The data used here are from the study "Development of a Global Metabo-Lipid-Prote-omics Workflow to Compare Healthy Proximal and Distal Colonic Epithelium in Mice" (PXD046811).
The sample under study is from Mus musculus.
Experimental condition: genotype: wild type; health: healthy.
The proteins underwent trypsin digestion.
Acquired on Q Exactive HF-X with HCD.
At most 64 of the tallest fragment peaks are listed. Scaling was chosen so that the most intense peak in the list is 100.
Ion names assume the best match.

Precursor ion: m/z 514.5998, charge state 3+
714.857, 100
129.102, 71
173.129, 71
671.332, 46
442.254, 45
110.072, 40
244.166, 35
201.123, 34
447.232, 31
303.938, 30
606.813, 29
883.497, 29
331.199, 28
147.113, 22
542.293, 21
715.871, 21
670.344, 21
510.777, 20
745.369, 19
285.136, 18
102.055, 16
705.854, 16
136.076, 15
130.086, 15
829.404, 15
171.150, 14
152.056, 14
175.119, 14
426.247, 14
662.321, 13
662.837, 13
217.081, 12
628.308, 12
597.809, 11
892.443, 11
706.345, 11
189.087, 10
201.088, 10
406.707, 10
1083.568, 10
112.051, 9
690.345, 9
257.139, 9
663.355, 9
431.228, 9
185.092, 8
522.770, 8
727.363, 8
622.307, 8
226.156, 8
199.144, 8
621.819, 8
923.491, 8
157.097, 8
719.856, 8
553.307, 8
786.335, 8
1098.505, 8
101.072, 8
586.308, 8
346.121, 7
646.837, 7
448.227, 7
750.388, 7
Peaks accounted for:
E immonium	102.055
y1-H2O	129.102
y1-NH3	130.086
y1	147.113
y3-H2O++	157.097
a2	173.129
internal PS	185.092
internal SE-CO	189.087
internal EA	201.088
b2	201.123
internal SE	217.081
y3	331.199
y8++	442.254
y10++	542.293
internal PRPTT	553.307
y11-H2O++	597.809
y11++	606.813
y12-H2O++	662.321
y12++	671.332
y13-H2O++	705.854
y13-NH3++	706.345
y13++	714.857
y8	883.497
y10	1083.568
First choice: LSEEAEPRPTTPSK - good, 95%
Modifications: none
Protein: Serine/threonine-protein kinase 10 (Stk10, O55098)
Stretches of unproven order: A5-E6, P7-T11, P12-S13